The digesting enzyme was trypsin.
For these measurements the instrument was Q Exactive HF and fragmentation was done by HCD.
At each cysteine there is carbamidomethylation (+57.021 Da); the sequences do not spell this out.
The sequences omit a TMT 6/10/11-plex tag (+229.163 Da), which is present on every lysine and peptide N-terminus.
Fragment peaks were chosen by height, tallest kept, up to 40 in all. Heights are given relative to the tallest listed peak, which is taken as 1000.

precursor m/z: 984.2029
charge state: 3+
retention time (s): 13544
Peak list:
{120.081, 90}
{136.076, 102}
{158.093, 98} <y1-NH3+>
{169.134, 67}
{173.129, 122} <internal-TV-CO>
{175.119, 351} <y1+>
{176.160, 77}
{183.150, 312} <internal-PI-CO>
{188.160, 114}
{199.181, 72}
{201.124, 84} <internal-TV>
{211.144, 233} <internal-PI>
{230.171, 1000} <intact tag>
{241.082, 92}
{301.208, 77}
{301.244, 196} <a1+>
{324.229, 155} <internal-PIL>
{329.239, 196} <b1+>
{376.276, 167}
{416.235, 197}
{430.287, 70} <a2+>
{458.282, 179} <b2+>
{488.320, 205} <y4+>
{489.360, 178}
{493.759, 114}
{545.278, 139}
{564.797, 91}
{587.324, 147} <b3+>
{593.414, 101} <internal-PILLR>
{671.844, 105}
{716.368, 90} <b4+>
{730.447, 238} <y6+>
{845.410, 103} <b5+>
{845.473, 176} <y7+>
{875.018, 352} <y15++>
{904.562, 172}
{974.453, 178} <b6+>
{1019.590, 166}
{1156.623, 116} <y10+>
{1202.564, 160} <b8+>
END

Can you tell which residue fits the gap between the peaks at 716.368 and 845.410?
The observed gap, 129.042, agrees with the residue mass of glutamate (E), 129.043.

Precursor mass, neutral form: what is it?
The m/z less the proton mass (1.00728), all multiplied by 3, is 2949.587 Da.

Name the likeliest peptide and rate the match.
VEEEEEIDPILLRPVDDLELTVR 99%